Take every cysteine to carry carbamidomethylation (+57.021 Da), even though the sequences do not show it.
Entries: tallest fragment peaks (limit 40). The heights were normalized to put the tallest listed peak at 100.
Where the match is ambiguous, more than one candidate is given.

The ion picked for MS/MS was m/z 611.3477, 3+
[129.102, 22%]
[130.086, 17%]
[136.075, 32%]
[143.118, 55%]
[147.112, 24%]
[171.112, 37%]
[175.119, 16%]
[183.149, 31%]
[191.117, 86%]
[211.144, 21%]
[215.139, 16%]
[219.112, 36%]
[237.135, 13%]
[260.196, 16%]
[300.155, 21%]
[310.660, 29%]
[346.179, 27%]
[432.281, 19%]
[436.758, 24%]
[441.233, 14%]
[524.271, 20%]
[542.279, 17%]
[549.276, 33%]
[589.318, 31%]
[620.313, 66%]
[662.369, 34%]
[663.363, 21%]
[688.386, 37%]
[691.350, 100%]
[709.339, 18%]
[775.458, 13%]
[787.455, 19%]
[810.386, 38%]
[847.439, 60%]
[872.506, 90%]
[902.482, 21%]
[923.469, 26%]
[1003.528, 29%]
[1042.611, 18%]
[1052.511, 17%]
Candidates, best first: {"HVSPAGAAVGLPLTETLAK": "98%"}
Chemical formula: C82H138N22O25
Calculated mass: 1831.0203 Da
Share of listed intensity explained: 62%
Backbone bonds with an ion: 11 of 18
Precursor neutral mass: 1831.021 Da
Residues whose order the peaks leave open: H1-V2, S3-G6, T14-E15, T16-A18
Peak annotations:
[129.102, 22%] y1-H2O
[130.086, 17%] y1-NH3
[136.075, 32%] ?
[143.118, 55%] internal AV-CO
[147.112, 24%] y1
[171.112, 37%] internal AV
[175.119, 16%] ?
[183.149, 31%] internal LP-CO
[191.117, 86%] ?
[211.144, 21%] internal LP
[215.139, 16%] internal LT
[219.112, 36%] ?
[237.135, 13%] b2
[260.196, 16%] ?
[300.155, 21%] ?
[310.660, 29%] b7 2+
[346.179, 27%] b8 2+
[432.281, 19%] y4
[436.758, 24%] y8 2+
[441.233, 14%] internal PLTE
[524.271, 20%] ?
[542.279, 17%] internal PLTET
[549.276, 33%] b6
[589.318, 31%] ?
[620.313, 66%] b7
[662.369, 34%] y6
[663.363, 21%] ?
[688.386, 37%] ?
[691.350, 100%] b8
[709.339, 18%] ?
[775.458, 13%] y7
[787.455, 19%] ?
[810.386, 38%] ?
[847.439, 60%] b10
[872.506, 90%] y8
[902.482, 21%] ?
[923.469, 26%] ?
[1003.528, 29%] ?
[1042.611, 18%] y10
[1052.511, 17%] ?
Further peaks fit a co-eluting peptide: AFTDVVAEELK (2+), giving b2 219.11, y2 260.20, y5 589.32, y6 688.39, y7 787.46, y8 902.48, y9 1003.53

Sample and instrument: Experimental condition: organism: human gut metagenome; material: feces. Digestion was done with trypsin. Acquisition instrument: Q Exactive HF.